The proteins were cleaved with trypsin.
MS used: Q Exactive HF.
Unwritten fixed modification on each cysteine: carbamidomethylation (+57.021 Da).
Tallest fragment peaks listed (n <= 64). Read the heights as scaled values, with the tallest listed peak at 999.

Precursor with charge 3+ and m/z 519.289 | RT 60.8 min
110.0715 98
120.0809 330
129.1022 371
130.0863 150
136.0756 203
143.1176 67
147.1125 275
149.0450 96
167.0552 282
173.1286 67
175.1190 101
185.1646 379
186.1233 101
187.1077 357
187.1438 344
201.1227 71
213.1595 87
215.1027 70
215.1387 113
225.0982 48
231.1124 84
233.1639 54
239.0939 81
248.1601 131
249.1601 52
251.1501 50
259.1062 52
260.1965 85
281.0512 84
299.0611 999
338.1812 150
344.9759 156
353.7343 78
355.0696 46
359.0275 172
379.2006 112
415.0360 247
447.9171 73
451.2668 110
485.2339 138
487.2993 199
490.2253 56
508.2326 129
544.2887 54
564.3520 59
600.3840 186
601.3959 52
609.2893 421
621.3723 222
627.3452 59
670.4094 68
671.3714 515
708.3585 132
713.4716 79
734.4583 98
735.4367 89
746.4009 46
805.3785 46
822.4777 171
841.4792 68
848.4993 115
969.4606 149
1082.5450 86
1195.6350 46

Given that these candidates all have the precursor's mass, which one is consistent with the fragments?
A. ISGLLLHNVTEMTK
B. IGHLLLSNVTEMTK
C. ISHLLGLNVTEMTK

C, sequence ISHLLGLNVTEMTK.

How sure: firm, 99%
Identified fragments: 110.0715: imm. H, 129.1022: y1-H2O, 130.0863: y1-NH3, 147.1125: y1, 173.1286: a2, 201.1227: b2, 248.1601: y2, 338.1812: b3, 379.2006: y3, 451.2668: b4, 544.2887: y10-H2O++, 564.3520: b5, 609.2893: y5, 621.3723: b6, 708.3585: y6, 734.4583: b7, 805.3785: y7-NH3, 848.4993: b8